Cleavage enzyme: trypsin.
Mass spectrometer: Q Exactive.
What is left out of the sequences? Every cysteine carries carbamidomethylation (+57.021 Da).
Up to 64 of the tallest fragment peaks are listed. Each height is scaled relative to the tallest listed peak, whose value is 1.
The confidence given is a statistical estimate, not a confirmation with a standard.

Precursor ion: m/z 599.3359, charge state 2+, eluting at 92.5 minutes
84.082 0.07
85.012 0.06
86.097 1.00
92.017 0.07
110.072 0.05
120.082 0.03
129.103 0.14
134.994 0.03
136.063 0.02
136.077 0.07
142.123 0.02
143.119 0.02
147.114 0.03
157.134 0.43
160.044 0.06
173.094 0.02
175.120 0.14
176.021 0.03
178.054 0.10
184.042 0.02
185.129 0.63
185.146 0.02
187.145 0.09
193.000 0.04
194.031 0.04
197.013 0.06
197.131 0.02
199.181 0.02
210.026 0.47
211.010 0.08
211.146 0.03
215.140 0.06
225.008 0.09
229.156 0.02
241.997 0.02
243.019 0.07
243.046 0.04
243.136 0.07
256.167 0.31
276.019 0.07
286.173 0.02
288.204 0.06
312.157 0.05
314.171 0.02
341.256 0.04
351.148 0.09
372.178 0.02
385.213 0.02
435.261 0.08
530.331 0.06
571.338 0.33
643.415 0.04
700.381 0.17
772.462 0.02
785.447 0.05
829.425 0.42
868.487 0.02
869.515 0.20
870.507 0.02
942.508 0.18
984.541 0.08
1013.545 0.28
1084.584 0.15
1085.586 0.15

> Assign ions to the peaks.
immonium L/I = 86.097, b(2) = 185.129, a(2) = 157.134, y(6) = 829.425, y(4) = 571.338, b(3) = 256.167, y(8) = 1013.545, y(7) = 942.508, y(5) = 700.381, y(9) isotope = 1085.586, y(9) = 1084.584, y(1) = 175.120, int(IE) = 243.136, int(IE-CO) = 215.140, y(2) = 288.204, int(AIE) = 314.171, int(IEE) = 372.178

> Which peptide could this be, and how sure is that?
IAAIEEPWIR
Probability: 99%
Close rivals: none

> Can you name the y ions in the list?
y1, y2, y4, y5, y6, y7, y8 and y9.

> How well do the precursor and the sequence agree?
The m/z calculates to 599.3350, so the error is +1.6 ppm.